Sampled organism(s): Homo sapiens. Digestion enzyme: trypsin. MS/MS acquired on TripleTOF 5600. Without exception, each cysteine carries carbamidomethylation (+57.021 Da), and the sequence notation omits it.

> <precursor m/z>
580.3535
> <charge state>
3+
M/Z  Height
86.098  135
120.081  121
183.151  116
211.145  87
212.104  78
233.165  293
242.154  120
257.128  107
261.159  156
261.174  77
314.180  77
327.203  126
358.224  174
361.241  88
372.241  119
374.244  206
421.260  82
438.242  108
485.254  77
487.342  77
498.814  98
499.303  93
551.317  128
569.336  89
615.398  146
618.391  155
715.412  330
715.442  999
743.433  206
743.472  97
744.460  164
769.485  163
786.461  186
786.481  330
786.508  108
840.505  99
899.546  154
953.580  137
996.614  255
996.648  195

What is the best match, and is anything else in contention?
{"LFLLQQPLAPSGLTLK": 0.99}

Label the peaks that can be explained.
86.098: Imm-L/I, 120.081: Imm-F, 183.151: internal-PL-CO, 211.145: internal-PL, 233.165: a2, 257.128: internal-QQ, 261.159: b2, 358.224: y7^2+, 361.241: y3, 374.244: b3, 498.814: y10^2+, 569.336: internal-PSGLTL, 615.398: b5, 618.391: y6, 715.442: y7, 743.433: b6, 786.481: y8, 840.505: b7, 899.546: y9, 953.580: b8, 996.614: y10

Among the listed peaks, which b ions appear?
b2, b3, b5, b6, b7 and b8.

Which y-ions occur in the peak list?
y3, y6, y7, y8, y9 and y10.

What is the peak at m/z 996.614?
The peak at m/z 996.614 is assigned to y10, which represents the last 10 residues (PLAPSGLTLK), charge 1+.

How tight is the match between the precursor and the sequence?
The calculated m/z comes out at 580.3537, for an error of -0.4 ppm.